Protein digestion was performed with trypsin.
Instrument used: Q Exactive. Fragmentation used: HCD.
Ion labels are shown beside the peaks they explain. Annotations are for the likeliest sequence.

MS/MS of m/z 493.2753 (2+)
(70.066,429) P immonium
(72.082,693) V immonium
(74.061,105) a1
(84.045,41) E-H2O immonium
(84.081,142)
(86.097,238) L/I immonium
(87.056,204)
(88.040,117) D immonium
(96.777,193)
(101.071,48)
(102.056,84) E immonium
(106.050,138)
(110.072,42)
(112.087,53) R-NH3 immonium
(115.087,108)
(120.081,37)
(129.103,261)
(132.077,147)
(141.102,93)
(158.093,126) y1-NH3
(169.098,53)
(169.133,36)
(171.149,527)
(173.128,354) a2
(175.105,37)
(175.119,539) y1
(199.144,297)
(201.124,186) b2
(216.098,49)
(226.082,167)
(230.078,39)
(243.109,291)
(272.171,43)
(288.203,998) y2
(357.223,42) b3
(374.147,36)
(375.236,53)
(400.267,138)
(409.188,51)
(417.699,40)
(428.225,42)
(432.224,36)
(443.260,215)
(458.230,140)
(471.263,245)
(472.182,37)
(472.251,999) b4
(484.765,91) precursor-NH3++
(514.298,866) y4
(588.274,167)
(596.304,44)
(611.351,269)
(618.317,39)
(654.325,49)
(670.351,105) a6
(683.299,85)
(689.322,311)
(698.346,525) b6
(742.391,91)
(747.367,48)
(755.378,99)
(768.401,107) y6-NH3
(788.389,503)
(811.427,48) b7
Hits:
1) TVRDPELR - probable, 90%
Precursor mass error: +0.8 ppm
Measured neutral mass: 984.536 Da
Order not fixed by the main ion series: T1-V2, P5-E6